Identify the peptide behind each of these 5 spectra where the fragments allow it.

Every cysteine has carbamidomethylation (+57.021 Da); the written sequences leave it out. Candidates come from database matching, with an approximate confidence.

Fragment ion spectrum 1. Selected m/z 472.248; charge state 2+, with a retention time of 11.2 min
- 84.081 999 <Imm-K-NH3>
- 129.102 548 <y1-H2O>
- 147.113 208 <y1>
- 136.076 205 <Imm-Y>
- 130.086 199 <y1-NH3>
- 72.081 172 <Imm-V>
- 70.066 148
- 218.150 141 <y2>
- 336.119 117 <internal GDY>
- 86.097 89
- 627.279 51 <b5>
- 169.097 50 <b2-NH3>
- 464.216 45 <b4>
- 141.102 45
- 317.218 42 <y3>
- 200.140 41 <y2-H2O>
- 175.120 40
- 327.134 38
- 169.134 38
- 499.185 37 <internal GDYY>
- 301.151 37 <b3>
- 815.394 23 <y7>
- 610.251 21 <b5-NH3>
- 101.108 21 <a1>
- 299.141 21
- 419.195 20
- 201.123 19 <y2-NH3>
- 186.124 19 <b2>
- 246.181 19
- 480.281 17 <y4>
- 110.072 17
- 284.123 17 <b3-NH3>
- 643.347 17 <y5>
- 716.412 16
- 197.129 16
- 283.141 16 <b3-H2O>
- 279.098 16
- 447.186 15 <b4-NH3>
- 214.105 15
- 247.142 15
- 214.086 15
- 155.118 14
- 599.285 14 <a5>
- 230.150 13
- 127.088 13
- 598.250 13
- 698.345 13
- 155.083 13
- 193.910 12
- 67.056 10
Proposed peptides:
1. KGDYYVAK (very strong, 99%)
Theoretical neutral mass: 942.4811 Da; Bond coverage: 7 of 7; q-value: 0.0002; Stretches of unproven order: none

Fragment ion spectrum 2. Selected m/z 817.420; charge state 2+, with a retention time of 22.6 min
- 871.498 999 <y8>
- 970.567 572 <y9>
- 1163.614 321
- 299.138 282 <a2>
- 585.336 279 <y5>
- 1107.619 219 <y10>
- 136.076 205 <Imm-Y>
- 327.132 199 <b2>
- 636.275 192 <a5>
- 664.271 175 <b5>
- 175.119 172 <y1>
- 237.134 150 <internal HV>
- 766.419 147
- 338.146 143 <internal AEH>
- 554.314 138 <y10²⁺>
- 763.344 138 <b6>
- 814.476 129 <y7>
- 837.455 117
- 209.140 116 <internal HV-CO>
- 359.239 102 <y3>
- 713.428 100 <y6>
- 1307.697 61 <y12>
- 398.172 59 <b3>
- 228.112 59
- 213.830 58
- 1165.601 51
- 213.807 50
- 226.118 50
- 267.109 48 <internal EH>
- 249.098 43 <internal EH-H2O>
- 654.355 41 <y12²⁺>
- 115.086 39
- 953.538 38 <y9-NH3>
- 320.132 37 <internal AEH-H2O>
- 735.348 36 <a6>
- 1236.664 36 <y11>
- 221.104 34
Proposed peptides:
1. YYAEHVGTKPEIAR (very strong, 99%)
Theoretical neutral mass: 1632.8260 Da; Bond coverage: 10 of 13; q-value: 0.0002; Stretches of unproven order: P10-E11, I12-A13

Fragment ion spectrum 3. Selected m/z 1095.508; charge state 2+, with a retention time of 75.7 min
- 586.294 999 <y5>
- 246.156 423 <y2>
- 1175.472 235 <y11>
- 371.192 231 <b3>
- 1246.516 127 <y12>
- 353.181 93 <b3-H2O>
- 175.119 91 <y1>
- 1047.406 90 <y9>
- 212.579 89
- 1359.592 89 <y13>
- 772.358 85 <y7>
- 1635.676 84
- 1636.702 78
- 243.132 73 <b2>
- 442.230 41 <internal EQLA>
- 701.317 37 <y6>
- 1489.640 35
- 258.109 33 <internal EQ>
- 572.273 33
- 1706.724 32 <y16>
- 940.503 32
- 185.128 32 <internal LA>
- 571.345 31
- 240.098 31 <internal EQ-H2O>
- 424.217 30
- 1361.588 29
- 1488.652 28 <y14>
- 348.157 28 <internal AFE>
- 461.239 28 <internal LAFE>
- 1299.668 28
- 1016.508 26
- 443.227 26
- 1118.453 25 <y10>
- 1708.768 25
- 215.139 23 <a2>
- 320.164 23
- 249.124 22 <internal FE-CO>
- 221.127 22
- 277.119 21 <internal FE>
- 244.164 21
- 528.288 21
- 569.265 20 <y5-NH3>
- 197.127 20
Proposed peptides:
1. IEQLAFELAGACDADPQDAR (very strong, 99%)
Theoretical neutral mass: 2189.0059 Da; Bond coverage: 14 of 19; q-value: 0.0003; Stretches of unproven order: I1-E2, A5-F6, C12-D13, P16-D18

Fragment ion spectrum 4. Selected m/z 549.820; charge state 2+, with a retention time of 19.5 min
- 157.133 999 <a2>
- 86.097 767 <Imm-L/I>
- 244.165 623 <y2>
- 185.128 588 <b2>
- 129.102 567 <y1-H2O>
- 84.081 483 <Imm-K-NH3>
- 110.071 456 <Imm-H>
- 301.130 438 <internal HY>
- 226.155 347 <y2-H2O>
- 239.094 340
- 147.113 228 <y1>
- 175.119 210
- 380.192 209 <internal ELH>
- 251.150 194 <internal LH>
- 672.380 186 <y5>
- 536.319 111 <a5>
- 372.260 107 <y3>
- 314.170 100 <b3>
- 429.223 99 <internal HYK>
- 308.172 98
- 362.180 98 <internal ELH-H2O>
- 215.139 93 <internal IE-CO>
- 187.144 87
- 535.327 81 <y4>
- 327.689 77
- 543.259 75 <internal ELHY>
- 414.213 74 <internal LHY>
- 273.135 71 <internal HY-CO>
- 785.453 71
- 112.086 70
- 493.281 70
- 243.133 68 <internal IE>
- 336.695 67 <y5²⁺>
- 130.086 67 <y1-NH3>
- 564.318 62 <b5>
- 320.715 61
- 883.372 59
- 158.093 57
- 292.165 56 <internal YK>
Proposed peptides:
1. AIELHYKPK (weak, 50%)
2. ALELHYKPK (weak, 50%)
I/L variants: identical fragment masses.

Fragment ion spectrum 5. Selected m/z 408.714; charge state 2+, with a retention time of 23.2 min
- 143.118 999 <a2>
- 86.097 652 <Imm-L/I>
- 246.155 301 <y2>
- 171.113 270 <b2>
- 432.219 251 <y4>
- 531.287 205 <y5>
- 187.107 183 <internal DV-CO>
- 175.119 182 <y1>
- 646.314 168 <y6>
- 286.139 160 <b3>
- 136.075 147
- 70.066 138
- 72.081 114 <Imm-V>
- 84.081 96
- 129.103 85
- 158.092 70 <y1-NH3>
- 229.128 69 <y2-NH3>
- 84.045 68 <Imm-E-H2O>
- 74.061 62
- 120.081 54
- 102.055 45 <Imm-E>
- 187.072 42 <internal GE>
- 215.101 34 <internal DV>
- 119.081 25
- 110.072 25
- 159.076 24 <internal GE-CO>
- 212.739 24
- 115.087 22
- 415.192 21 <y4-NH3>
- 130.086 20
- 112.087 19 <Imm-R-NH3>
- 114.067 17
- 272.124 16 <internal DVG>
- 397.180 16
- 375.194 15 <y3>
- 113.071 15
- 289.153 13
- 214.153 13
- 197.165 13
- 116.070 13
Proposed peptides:
1. GLDVGEAR (very strong, 99%)
Theoretical neutral mass: 815.4137 Da; Bond coverage: 6 of 7; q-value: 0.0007; Stretches of unproven order: G1-L2

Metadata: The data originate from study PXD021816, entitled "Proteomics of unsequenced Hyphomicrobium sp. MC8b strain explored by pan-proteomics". Source organism: Hyphomicrobium sp. MC8b. Differential label-free shotgun proteomics of the unsequenced dichloromethane-degrading bacterium Hyphomicrobium sp. MC8b grown with dichloromethane or methanol as sole carbon source (five biological replicates each in the study), searched against a pan-proteome database of 13 Hyphomicrobium genomes. The aim was to identify proteins needed for dichloromethane degradation, notably the DcmA dehalogenase. Protease for the digest: trypsin. For these measurements the instrument was Q Exactive HF.